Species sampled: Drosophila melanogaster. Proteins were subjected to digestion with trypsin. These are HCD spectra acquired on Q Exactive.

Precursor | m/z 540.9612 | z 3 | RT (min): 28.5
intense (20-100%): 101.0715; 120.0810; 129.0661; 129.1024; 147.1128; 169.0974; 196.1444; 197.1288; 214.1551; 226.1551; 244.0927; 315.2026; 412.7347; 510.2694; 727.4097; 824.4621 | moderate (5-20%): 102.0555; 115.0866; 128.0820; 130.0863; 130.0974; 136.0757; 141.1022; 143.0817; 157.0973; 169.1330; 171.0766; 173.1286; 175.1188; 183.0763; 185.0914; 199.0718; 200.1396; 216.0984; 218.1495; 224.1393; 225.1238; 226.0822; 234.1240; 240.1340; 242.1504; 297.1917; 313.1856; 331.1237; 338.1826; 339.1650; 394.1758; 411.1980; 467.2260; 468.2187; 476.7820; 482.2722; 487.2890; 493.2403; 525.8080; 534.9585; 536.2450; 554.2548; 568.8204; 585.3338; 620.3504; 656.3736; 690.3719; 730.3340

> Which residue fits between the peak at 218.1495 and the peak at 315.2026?
The gap is 97.0531, which matches proline (P), residue mass 97.0528.

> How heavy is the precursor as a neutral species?
Multiplying (m/z − 1.00728) by 3 gives a neutral mass of 1619.862 Da.

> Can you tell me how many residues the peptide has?
16 residues in total.

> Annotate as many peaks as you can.
m/z 147.1128: y1 +K
m/z 218.1495: y2 +A
m/z 315.2026: y3 +P
m/z 585.3338: y6 +GNV
m/z 656.3736: y7 +A
m/z 727.4097: y8 +A
m/z 824.4621: y9 +P
m/z 412.7347: y9++
m/z 476.7820: y10++ +K
m/z 568.8204: y12++ +SP
m/z 690.3719: y14++ +NE
m/z 242.1504: b2 +QI
m/z 129.1024: y1-H2O
m/z 130.0863: y1-NH3
m/z 200.1396: y2-H2O
m/z 297.1917: y3-H2O
m/z 224.1393: b2-H2O
m/z 225.1238: b2-NH3
m/z 338.1826: b3-H2O
m/z 339.1650: b3-NH3
m/z 467.2260: b4-H2O
m/z 554.2548: b5-H2O
m/z 101.0715: a1
m/z 214.1551: a2
m/z 534.9585: precursor-H2O+++
m/z 115.0866: int(AA-CO)
m/z 129.0661: int(AG)
m/z 141.1022: int(PA-CO)
m/z 143.0817: int(AA)
m/z 157.0973: int(SP-CO)
m/z 169.0974: int(PA)
m/z 169.1330: int(VP-CO)
m/z 185.0914: int(SP)
m/z 197.1288: int(VP)
m/z 216.0984: int(NE-CO)
m/z 226.0822: int(NE-H2O)
m/z 226.1551: int(PK)
m/z 240.1340: int(PAA)
m/z 244.0927: int(NE)
m/z 313.1856: int(SPK)
m/z 331.1237: int(NES)
m/z 411.1980: int(PAAGN)
m/z 510.2694: int(PAAGNV)
m/z 102.0555: immonium E

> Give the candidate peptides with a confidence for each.
QINESPKPAAGNVPAK (99%)

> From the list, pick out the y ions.
y1, y2, y3, y6, y7, y8, y9, y10, y12 and y14.

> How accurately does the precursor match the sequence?
The error is -0.8 ppm, given a calculated m/z of 540.9616.

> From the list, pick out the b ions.
b2.